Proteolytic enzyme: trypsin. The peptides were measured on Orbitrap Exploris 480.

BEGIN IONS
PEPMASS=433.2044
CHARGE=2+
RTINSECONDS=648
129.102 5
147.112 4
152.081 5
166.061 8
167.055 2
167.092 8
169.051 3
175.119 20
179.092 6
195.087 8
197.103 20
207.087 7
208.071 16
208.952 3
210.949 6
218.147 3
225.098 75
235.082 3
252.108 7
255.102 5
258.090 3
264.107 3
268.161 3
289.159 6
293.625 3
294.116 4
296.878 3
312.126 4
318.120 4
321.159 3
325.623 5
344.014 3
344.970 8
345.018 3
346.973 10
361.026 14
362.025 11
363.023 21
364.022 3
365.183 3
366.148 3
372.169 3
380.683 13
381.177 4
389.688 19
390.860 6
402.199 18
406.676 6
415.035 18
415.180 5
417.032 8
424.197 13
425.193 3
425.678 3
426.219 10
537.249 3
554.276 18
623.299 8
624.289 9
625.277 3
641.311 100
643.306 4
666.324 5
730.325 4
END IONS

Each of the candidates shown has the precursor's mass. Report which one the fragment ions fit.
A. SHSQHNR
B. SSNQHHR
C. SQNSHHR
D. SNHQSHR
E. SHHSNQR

A. The b and y ion matches total 9 for A, 2 for B, 2 for C, 2 for D and 5 for E.

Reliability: 99%
Assignments: 175.119 (y1); 289.159 (y2); 426.219 (y3); 554.276 (y4); 641.311 (y5); 321.159 (y5^2); 389.688 (y6^2); 225.098 (b2); 312.126 (b3); 537.249 (y4-NH3); 623.299 (y5-H2O); 624.289 (y5-NH3); 380.683 (y6-H2O^2); 381.177 (y6-NH3^2); 207.087 (b2-H2O); 294.116 (b3-H2O); 197.103 (a2); 424.197 (precursor-H2O^2); 252.108 (int(HN))